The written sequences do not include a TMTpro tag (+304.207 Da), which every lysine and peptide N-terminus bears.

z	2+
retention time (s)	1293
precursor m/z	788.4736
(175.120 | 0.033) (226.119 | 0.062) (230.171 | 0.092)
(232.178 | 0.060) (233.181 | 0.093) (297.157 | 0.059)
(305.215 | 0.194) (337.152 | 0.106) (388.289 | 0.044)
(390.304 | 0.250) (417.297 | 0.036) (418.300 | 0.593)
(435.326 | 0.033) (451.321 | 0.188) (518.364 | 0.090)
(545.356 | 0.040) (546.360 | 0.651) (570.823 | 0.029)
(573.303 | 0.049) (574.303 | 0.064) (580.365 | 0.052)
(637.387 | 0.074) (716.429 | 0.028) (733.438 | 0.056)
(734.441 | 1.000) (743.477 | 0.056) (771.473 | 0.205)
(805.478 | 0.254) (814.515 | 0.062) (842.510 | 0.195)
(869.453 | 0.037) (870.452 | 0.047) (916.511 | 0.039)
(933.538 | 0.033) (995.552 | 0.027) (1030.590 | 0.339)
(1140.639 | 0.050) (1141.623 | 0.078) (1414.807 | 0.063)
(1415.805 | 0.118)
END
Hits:
  IQPQAPGEK (99%)
Modified residues: only the fixed ones | Formula: C58[13C]14H120N14[15N]4O20 | Bond coverage: 8 of 8 | Protein: C2 domain-containing protein 2 (C2cd2, E9Q3C1) | Protein's organism: Mus musculus | Neutral mass: 1574.933 Da | Order taken from the database: none
Marked peaks: y1 at 451.321, y2 at 580.365, y3 at 637.387, y4 at 734.441, y5 at 805.478, y6 at 933.538, y7 at 1030.590, b1 at 418.300, b2 at 546.360, b4 at 771.473, b5 at 842.510, y4-H2O at 716.429, y6-NH3 at 916.511, y8-H2O at 1140.639, y8-NH3 at 1141.623, y8-H2O^2 at 570.823, a1 at 390.304, a2 at 518.364, a4 at 743.477, a5 at 814.515, internal QP at 226.119, internal PQA at 297.157, tag ion at 305.215

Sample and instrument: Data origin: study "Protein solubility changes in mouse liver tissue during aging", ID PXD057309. The sample originates from Mus musculus. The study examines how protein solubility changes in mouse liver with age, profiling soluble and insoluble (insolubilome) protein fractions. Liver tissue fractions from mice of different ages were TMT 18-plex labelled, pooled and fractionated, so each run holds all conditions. Recorded for this sample: run type: fraction series; material: liver; fraction: 40. Enzyme: trypsin. For these measurements the instrument was Orbitrap Exploris 480 and fragmentation was done by HCD.